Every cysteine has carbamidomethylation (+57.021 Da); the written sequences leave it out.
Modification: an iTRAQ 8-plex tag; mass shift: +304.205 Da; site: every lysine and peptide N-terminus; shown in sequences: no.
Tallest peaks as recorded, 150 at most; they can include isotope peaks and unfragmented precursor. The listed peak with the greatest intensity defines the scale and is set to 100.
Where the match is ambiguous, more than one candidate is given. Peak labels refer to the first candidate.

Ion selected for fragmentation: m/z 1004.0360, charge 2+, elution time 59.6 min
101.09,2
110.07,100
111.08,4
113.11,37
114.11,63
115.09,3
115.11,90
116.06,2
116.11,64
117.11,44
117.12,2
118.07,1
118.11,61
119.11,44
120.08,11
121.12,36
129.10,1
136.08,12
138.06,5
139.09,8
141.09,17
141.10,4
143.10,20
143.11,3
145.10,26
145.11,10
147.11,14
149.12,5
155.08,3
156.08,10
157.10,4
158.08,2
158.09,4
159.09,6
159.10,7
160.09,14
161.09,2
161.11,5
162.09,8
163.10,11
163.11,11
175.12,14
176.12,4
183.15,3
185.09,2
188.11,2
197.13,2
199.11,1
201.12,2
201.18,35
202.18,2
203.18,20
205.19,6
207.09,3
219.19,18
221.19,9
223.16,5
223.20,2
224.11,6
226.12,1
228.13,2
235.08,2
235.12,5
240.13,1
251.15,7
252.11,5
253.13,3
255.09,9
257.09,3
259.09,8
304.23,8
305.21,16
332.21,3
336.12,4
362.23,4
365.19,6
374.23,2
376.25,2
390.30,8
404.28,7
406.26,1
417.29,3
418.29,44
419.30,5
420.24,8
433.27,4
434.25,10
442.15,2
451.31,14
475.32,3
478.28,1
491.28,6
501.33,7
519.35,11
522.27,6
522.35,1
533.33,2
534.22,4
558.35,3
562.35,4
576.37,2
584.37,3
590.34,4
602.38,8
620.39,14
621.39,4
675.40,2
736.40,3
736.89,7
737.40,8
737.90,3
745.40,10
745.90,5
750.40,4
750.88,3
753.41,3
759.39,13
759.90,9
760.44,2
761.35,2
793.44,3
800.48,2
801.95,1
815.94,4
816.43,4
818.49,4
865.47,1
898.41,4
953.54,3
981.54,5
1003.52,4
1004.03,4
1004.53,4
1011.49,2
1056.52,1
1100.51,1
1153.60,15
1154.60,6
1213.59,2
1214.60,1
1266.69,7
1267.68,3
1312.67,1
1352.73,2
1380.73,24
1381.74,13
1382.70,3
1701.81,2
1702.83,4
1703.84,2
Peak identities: 418.29: b1 +L, 519.35: b2 +T, 620.39: b3 +T, 818.49: b5 +PT, 981.54: b6 +Y, 1153.60: b8 +GD, 1266.69: b9 +L, 1380.73: b10 +N, 759.39: b11^2 +H, 815.94: b12^2 +L, 865.47: b13^2 +V, 501.33: b2-18, 602.38: b3-18, 800.48: b5-18, 750.40: b11-18^2, 750.88: b11-17^2, 390.30: a1, 1352.73: a10, 365.19: int LNH, 478.28: int LNHL, 534.22: int PTYGD, 110.07: imm. H, 136.08: imm. Y, 113.11: reporter ion, 114.11: reporter ion, 115.11: reporter ion, 116.11: reporter ion, 117.11: reporter ion, 117.12: reporter ion, 118.11: reporter ion, 119.11: reporter ion, 121.12: reporter ion, 111.08: imm. H 13C, 419.30: b1 13C, 621.39: b3 13C, 759.90: b11^2 13C, 816.43: b12^2 13C, 1154.60: b8 13C, 1267.68: b9 13C, 1381.74: b10 13C
Rank 1: LTTPTYGDLNHLVSAT (prob. 0.99)
PTMs: only the fixed ones
Molecular formula: C82[13C]7H143N22[15N]O29
Calculated monoisotopic mass: 2006.0627 Da
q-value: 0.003
Termini: one end was not made by the enzyme

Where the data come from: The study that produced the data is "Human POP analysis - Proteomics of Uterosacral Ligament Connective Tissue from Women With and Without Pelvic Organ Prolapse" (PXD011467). Material from Homo sapiens was analysed. The sample: material: uterosacral ligament connective tissue. Digest: trypsin. Spectra were acquired on Q Exactive.